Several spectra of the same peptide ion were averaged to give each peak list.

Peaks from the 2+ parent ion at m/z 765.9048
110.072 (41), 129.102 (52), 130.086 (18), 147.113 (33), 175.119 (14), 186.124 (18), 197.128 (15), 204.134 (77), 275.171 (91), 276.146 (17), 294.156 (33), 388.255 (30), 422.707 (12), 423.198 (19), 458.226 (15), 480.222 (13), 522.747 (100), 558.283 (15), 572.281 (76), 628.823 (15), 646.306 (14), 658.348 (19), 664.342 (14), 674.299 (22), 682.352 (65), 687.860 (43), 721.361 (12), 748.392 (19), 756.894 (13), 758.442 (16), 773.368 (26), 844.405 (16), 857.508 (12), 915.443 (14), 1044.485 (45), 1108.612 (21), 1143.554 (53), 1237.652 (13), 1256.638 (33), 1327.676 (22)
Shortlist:
#1 GVHEGH(+57.02)VAAEVIAGK | 99%
PTMs: carbamidomethylation on H6 | Formula: C66H107N21O21 | Theoretical neutral mass: 1529.7950 Da | Matched intensity: 87% | Protein: Dihydrolipoyl dehydrogenase (lpdA, P0A9P0) | Residues: 324-338 | Organism: Escherichia coli | Residues the ladder does not order: G1-V2
Peak labels: 110.07 = immonium H | 129.10 = a2 | 130.09 = y1-17 | 147.11 = y1 | 186.12 = y2-18 | 204.13 = y2 | 275.17 = y3 | 276.15 = b3-18 | 294.16 = b3 | 388.26 = y4 | 422.71 = b8(2+) | 423.20 = b4 | 458.23 = b9(2+) | 480.22 = b5 | 522.75 = b10(2+) | 572.28 = b11(2+) | 628.82 = b12(2+) | 646.31 = a6 | 664.34 = b13(2+) | 674.30 = b6 | 687.86 = y13(2+) | 756.89 = precursor-18(2+) | 758.44 = y8 | 773.37 = b7 | 844.41 = b8 | 857.51 = y9 | 915.44 = b9 | 1044.49 = b10 | 1108.61 = y11 | 1143.55 = b11 | 1237.65 = y12 | 1256.64 = b12 | 1327.68 = b13

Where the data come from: Sample from Escherichia coli. Fragmentation | HCD.